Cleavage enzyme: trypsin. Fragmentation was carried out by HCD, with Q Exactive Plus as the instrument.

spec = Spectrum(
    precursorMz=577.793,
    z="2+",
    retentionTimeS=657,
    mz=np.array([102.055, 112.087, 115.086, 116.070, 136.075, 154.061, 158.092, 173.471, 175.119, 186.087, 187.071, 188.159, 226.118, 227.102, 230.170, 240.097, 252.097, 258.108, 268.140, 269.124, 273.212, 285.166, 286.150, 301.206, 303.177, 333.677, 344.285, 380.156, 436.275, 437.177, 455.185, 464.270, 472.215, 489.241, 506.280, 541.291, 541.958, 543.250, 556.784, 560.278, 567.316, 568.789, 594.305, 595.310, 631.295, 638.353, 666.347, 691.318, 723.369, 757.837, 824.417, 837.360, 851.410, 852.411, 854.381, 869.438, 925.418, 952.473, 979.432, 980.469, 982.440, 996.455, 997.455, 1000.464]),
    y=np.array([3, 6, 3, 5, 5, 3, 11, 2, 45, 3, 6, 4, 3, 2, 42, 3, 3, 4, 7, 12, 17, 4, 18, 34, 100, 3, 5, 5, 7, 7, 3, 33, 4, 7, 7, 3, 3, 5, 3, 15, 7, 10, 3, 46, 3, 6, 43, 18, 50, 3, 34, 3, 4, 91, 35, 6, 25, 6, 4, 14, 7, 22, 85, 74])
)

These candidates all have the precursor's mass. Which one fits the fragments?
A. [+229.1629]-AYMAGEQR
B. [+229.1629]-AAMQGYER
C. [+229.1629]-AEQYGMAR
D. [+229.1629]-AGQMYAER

A; [+229.1629]-AYMAGEQR.

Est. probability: 99%
Fragment matches: 303.177 = y2, 852.411 = b6, 723.369 = b5, 595.310 = b3, 175.119 = y1, 666.347 = b4, 230.170 = cleaved tag, 854.381 = y7, 301.206 = b1, 824.417 = a6, 464.270 = b2, 691.318 = y6, 286.150 = y2-NH3, 273.212 = a1, 560.278 = y5, 980.469 = b7, 158.092 = y1-NH3, 568.789 = precursor-H2O++, 489.241 = y4, 436.275 = a2, 567.316 = a3, 112.087 = R-NH3 immonium, 952.473 = a7, 638.353 = a4, 187.071 = internal-GE, 136.075 = Y immonium, 543.250 = y5-NH3, 285.166 = y2-H2O, 472.215 = y4-NH3, 258.108 = internal-EQ, 102.055 = E immonium, 837.360 = y7-NH3, 240.097 = internal-EQ-H2O